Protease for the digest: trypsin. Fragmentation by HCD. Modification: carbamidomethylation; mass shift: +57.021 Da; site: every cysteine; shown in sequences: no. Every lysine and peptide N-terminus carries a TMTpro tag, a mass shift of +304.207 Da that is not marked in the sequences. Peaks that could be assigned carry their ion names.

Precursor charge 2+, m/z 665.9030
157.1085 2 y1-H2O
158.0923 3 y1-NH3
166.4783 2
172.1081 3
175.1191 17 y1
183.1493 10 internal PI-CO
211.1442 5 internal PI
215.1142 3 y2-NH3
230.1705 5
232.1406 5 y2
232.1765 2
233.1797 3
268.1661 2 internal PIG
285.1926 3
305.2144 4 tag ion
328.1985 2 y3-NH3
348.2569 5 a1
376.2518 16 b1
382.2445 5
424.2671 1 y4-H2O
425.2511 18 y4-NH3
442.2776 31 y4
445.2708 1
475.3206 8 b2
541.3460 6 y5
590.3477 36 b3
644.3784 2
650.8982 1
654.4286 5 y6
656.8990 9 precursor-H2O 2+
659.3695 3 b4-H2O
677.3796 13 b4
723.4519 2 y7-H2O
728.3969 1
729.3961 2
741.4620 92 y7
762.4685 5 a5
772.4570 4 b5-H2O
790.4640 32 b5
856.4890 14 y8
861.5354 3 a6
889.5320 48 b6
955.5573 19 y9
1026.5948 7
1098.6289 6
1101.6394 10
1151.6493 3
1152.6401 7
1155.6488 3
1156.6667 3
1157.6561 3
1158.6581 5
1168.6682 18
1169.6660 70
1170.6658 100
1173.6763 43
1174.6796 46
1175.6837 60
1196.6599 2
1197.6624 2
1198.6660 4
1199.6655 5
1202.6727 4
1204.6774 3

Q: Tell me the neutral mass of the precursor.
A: 1329.791 Da, the result of (m/z minus 1.00728) times 2.

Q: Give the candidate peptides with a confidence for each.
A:
#1 AVDSLVPIGR [99%]

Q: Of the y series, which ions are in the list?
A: y1, y2, y4, y5, y6, y7, y8 and y9.